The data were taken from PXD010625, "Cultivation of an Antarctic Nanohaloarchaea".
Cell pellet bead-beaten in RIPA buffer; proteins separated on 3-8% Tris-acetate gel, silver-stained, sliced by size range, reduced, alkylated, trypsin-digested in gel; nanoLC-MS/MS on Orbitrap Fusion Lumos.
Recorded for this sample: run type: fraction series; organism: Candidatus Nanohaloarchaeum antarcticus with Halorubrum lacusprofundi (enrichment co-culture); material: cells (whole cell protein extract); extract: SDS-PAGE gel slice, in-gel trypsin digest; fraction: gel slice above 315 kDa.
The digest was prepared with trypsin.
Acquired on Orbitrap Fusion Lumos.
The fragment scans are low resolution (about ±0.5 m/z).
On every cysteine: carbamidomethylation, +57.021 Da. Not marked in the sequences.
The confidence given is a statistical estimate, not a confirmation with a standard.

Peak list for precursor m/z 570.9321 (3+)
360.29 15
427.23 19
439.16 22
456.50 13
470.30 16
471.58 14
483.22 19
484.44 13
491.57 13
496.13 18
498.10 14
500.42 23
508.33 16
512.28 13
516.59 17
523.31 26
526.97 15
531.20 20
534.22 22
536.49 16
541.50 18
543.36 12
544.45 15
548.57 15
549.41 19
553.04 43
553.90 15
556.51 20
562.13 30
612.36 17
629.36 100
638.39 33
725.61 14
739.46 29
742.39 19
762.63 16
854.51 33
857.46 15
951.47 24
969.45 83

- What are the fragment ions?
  {"b6": 629.36, "y8": 969.45, "y5": 638.39, "y7": 854.51, "y6": 739.46, "y4": 523.31, "b5": 500.42, "b7": 742.39, "b6-NH3": 612.36, "y3": 360.29, "b8": 857.46}

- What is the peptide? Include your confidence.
  KAGENELDDTDYNVK, probability 0.99

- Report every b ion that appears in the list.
  b5, b6, b7 and b8.

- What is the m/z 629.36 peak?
  The peak at m/z 629.36 is b6: the first 6 residues (KAGENE), charge 1+.